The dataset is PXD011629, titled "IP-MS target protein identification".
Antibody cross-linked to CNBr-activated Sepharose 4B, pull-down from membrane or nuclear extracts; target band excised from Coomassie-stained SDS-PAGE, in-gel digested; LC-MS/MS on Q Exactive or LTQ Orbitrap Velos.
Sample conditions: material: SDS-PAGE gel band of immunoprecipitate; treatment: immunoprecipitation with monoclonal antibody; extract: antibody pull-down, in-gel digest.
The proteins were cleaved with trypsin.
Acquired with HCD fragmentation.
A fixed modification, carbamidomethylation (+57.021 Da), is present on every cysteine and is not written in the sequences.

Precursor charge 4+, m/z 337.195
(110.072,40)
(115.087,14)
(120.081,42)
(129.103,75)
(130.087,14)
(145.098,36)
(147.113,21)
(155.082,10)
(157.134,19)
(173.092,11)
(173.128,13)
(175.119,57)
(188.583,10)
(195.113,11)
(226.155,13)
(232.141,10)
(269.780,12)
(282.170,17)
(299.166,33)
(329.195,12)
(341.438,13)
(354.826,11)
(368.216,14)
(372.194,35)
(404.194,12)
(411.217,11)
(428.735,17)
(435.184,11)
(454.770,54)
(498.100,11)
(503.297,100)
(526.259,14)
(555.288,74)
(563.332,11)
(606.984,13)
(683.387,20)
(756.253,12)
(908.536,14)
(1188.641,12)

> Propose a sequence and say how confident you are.
TAAPPPKKPEGPR
Estimated probability: 99%

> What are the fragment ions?
145.098 [a2+], 155.082 [b2-H2O+], 173.092 [b2+], 175.119 [y1+], 195.113 [internal PP], 226.155 [internal PK], 329.195 [y3+], 368.216 [y10+++], 454.770 [y8++], 503.297 [y9++], 555.288 [y5+], 683.387 [y6+], 908.536 [y8+]

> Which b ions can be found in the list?
b2.

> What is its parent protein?
Mitochondrial potassium channel ATP-binding subunit (ABCB8, Q9NUT2, Homo sapiens), residues 717 to 729.

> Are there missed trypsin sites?
n = 1; after K7.

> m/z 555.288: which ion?
The peak at m/z 555.288 is assigned to y5+, which represents the last 5 residues (PEGPR), charge 1+.